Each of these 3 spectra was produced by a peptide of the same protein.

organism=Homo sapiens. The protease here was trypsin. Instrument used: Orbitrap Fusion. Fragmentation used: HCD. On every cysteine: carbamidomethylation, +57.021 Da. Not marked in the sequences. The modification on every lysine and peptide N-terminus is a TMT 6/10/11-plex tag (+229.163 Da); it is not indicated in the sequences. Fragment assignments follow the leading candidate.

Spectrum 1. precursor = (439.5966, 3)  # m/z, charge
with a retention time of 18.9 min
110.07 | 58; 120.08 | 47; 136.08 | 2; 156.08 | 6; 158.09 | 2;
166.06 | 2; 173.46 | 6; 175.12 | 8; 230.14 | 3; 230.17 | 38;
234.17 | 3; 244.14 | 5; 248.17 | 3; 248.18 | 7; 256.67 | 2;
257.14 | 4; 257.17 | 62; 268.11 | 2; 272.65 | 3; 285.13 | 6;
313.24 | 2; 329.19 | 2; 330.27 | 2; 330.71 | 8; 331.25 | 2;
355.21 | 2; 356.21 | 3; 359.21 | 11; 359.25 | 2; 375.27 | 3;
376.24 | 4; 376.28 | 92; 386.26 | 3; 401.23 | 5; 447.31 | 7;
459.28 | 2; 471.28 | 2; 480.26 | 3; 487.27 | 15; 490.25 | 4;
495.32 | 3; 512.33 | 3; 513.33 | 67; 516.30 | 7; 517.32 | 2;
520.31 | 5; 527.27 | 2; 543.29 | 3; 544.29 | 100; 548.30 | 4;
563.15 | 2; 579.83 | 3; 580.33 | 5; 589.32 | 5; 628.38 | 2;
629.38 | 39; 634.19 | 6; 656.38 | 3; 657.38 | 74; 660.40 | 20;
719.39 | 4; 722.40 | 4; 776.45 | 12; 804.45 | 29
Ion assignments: 544.29 b3+, 376.28 y1+, 657.38 b4+, 513.33 y2+, 257.17 y2++, 110.07 imm H, 120.08 imm F, 629.38 a4+, 230.17 cleaved tag, 804.45 b5+, 660.40 y3+, 487.27 b2+, 776.45 a5+, 359.21 b1+, 330.71 y3++, 516.30 a3+, 285.13 internal FH, 257.14 internal FH-CO, 495.32 y2-H2O+, 471.28 y6-NH3++, 359.25 y1-NH3+, 459.28 a2+, 527.27 b3-NH3+
Likeliest peptide: EQGLFHK
Posterior probability: 99%

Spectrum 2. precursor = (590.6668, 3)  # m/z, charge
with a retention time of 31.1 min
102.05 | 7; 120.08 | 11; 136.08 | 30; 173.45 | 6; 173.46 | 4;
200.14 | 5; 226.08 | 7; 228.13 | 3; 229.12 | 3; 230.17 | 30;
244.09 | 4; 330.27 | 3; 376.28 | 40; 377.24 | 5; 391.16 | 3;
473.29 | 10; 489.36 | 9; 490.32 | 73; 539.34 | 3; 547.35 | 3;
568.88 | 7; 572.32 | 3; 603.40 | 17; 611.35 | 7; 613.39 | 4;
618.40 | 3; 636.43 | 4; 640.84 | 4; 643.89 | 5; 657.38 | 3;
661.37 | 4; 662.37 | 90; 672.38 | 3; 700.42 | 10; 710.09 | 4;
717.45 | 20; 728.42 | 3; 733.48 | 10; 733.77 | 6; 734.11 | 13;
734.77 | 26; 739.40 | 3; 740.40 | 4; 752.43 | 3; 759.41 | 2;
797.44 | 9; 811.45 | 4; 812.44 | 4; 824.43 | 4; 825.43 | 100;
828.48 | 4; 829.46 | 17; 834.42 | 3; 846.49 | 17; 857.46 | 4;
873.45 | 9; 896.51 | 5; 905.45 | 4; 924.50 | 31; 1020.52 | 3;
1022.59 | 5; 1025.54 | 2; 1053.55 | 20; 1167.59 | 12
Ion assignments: 825.43 b5+, 662.37 b4+, 490.32 b2+, 376.28 y1+, 924.50 b6+, 136.08 imm Y, 230.17 cleaved tag, 717.45 y4+, 1053.55 b7+, 829.46 y5-NH3+, 603.40 y3+, 846.49 y5+, 1167.59 b8+, 120.08 imm F, 473.29 y2-NH3+, 700.42 y4-NH3+, 797.44 a5+, 226.08 internal EN-H2O, 102.05 imm E, 896.51 a6+, 200.14 internal NL-CO, 377.24 b1+, 640.84 y9++, 244.09 internal EN, 828.48 y5-H2O+, 228.13 internal NL, 547.35 b3+, 229.12 internal VE
Likeliest peptide: FLGDYVENLNK
Posterior probability: 99%

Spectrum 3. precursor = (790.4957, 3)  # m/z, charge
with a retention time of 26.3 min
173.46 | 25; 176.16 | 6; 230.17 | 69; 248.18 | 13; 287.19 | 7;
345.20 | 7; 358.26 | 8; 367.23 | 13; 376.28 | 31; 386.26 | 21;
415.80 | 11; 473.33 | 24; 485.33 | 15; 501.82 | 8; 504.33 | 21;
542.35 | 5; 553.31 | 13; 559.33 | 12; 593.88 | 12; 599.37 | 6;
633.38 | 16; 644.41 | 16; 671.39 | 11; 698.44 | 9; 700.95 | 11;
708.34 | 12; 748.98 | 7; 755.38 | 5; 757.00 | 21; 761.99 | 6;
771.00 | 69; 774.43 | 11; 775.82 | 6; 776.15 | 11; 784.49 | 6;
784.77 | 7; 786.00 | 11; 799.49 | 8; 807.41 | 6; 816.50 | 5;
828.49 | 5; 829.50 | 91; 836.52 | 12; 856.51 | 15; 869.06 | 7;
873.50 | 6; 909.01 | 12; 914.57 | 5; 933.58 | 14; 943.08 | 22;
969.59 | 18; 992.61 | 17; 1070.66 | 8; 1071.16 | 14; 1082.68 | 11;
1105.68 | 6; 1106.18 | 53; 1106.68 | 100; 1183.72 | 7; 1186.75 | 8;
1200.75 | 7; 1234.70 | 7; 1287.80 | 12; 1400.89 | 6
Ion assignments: 829.50 y6+, 771.00 b12++, 230.17 cleaved tag, 376.28 y1+, 943.08 y15++, 386.26 b2+, 504.33 y3+, 969.59 b9+, 992.61 y16++, 644.41 y8++, 633.38 y4+, 485.33 b3+, 856.51 b8+, 933.58 b15++, 836.52 y12++, 1287.80 y8+, 593.88 y7++, 700.95 y9++, 1082.68 b10+, 786.00 y11++, 698.44 b6+, 358.26 a2+, 799.49 b7+, 1186.75 y7+, 287.19 b1+, 869.06 b14++, 1183.72 b11+, 761.99 b12-H2O++, 599.37 b5+, 784.49 p-H2O+++, 1400.89 y9+, 914.57 y14++, 542.35 b4+
Likeliest peptide: GVVGGVTGIITKPVEGAK
Posterior probability: 99%

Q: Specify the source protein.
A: Intermembrane lipid transfer protein VPS13C (VPS13C, Q709C8).